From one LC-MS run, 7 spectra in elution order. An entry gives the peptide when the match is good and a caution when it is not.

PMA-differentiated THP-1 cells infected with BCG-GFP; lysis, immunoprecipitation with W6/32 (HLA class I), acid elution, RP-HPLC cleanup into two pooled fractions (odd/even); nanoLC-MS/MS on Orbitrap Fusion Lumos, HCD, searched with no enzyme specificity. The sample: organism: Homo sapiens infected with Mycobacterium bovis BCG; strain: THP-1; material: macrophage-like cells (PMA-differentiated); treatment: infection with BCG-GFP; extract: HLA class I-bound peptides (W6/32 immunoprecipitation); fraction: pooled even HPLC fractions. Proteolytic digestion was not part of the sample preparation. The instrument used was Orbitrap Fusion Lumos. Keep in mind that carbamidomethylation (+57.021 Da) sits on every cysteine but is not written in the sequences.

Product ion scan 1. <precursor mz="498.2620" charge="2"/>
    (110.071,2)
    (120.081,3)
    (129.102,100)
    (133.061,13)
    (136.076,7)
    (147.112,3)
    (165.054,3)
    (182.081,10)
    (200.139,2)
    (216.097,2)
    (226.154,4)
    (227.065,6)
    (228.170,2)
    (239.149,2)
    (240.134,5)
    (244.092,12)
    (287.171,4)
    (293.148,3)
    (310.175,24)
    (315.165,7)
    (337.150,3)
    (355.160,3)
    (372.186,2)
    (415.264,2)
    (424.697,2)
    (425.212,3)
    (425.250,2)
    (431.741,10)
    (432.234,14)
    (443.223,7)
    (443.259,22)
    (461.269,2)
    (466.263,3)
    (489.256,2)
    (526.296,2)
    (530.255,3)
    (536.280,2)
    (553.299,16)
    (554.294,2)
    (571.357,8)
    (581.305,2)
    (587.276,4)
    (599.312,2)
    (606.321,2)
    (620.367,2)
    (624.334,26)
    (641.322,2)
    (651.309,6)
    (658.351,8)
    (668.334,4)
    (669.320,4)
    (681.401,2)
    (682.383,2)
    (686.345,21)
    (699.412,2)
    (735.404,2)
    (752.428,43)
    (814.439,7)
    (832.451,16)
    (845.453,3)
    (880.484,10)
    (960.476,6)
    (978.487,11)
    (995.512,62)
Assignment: DQKASGVKY
Confidence: secure
Monoisotopic mass: 994.5084 Da
Mass error: +1.1 ppm
Bonds covered: 8 of 8
Fragment matches: 136.076 = Y immonium, 182.081 = y1, 200.139 = KA internal, 216.097 = a2, 227.065 = b2-NH3, 228.170 = VK internal, 244.092 = b2, 287.171 = KAS internal, 293.148 = y2-NH3, 310.175 = y2, 315.165 = ASGV internal, 355.160 = b3-NH3, 372.186 = b3, 425.212 = b4-H2O, 431.741 = y8-H2O++, 432.234 = y8-NH3++, 443.223 = b4, 466.263 = y4, 489.256 = precursor-H2O++, 530.255 = b5, 553.299 = y5, 587.276 = b6, 606.321 = y6-H2O, 624.334 = y6, 658.351 = a7, 668.334 = b7-H2O, 669.320 = b7-NH3, 686.345 = b7, 735.404 = y7-NH3, 752.428 = y7, 814.439 = b8, 880.484 = y8, 995.512 = precursor

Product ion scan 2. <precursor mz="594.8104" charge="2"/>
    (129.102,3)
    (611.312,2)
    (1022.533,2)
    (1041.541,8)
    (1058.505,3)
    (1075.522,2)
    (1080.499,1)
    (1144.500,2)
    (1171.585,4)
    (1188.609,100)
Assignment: IPREDRQQF
Confidence: probable
Monoisotopic mass: 1187.6047 Da
Mass error: +1.3 ppm
Bonds covered: 2 of 8
Fragment matches: 611.312 = b5, 1058.505 = y8-NH3, 1075.522 = y8, 1188.609 = precursor

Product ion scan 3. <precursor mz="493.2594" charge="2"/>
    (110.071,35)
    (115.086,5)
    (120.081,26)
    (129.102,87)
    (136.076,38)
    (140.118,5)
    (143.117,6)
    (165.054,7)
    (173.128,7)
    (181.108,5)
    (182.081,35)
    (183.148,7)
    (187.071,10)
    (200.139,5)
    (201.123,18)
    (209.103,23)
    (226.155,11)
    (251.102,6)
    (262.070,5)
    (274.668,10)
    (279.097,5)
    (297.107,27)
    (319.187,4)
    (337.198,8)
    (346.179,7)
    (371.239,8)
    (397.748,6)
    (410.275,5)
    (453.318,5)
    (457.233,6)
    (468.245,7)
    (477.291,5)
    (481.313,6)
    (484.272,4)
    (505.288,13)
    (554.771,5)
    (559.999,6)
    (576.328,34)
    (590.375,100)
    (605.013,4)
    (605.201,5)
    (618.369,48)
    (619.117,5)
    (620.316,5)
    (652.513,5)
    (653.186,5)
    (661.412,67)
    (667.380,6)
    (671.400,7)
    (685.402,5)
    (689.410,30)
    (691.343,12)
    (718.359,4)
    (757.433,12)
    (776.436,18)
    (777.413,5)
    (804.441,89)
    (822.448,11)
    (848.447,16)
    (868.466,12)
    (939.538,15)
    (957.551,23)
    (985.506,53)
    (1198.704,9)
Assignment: HAKPAIADY
Confidence: secure
Monoisotopic mass: 984.5029 Da
Mass error: +1.4 ppm
Bonds covered: 7 of 8
Fragment matches: 110.071 = H immonium, 136.076 = Y immonium, 181.108 = a2, 182.081 = y1, 209.103 = b2, 279.097 = y2-H2O, 297.107 = y2, 319.187 = b3-H2O, 337.198 = b3, 410.275 = KPAI internal, 468.245 = PAIAD internal, 477.291 = a5, 505.288 = b5, 590.375 = a6, 618.369 = b6, 661.412 = a7, 671.400 = b7-H2O, 689.410 = b7, 776.436 = a8, 777.413 = y7, 804.441 = b8, 848.447 = y8, 985.506 = precursor

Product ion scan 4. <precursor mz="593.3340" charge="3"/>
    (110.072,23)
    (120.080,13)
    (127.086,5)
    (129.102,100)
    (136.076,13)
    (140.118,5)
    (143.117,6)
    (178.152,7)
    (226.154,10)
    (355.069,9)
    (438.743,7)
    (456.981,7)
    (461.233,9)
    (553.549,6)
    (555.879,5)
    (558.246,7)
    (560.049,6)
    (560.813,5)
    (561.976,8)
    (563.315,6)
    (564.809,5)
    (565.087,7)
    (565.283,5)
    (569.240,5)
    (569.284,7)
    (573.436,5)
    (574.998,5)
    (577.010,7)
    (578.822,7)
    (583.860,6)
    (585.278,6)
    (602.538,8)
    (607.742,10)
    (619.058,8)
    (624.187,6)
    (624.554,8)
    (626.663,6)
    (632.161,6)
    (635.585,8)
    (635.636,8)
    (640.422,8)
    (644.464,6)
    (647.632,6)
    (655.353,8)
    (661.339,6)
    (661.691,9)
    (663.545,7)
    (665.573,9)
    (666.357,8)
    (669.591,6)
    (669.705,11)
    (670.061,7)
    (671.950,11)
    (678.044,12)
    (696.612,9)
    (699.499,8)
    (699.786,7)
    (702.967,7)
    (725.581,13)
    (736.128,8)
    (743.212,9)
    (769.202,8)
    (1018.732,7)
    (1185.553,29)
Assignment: no confident match

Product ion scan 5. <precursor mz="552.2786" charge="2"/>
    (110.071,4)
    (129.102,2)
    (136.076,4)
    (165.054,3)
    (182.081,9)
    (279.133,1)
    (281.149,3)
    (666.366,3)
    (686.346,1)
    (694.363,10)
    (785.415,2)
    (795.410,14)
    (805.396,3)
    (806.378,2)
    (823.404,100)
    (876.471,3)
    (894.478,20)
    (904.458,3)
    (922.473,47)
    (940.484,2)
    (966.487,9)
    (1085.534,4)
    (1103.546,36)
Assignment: HGRLTEEVY
Confidence: secure
Monoisotopic mass: 1102.5407 Da
Mass error: +1.7 ppm
Bonds covered: 4 of 8
Fragment matches: 110.071 = H immonium, 136.076 = Y immonium, 182.081 = y1, 281.149 = y2, 666.366 = a6, 694.363 = b6, 795.410 = a7, 805.396 = b7-H2O, 806.378 = b7-NH3, 823.404 = b7, 894.478 = a8, 904.458 = b8-H2O, 922.473 = b8, 966.487 = y8, 1103.546 = precursor

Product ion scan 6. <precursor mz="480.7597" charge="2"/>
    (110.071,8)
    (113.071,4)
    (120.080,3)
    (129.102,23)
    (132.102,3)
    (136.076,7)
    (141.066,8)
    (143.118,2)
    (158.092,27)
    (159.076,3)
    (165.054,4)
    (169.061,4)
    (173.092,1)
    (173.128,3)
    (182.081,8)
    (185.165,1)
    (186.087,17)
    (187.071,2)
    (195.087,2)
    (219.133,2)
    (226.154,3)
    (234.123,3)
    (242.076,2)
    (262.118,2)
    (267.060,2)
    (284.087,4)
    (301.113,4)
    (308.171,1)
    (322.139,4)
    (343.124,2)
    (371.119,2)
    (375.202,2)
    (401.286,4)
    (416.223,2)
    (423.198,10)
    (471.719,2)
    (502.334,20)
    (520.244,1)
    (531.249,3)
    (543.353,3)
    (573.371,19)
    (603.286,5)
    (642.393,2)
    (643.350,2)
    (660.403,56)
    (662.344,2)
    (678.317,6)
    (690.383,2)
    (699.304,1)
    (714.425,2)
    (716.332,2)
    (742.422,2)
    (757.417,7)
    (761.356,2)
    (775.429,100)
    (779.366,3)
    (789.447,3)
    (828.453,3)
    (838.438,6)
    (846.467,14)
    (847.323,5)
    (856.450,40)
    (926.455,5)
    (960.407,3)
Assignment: NADSATRLL
Confidence: secure
Monoisotopic mass: 959.5036 Da
Mass error: +1.3 ppm
Bonds covered: 8 of 8
Fragment matches: 132.102 = y1, 141.066 = SA-H2O internal, 158.092 = a2, 159.076 = SA internal, 169.061 = b2-NH3, 173.092 = AT internal, 186.087 = b2, 187.071 = AD internal, 284.087 = b3-NH3, 301.113 = b3, 371.119 = b4-NH3, 401.286 = y3, 416.223 = SATR internal, 502.334 = y4, 573.371 = y5, 642.393 = y6-H2O, 660.403 = y6, 699.304 = b7-NH3, 716.332 = b7, 757.417 = y7-H2O, 775.429 = y7, 828.453 = y8-H2O, 846.467 = y8

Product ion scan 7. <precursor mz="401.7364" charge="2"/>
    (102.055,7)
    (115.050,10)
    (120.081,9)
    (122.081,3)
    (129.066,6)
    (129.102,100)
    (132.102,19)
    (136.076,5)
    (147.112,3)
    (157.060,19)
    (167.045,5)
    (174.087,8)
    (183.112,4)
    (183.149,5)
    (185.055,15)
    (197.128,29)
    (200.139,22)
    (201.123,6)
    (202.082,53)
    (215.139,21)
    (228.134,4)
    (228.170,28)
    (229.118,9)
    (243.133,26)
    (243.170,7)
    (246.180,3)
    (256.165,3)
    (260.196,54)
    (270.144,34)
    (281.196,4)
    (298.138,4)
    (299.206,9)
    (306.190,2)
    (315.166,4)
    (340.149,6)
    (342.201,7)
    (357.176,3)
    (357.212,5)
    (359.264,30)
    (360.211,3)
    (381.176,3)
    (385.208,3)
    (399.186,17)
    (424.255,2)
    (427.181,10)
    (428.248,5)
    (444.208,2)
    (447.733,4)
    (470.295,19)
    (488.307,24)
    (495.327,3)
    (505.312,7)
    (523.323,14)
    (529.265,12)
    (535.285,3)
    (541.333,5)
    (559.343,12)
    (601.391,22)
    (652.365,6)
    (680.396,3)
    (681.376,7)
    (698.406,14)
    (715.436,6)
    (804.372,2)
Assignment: no confident match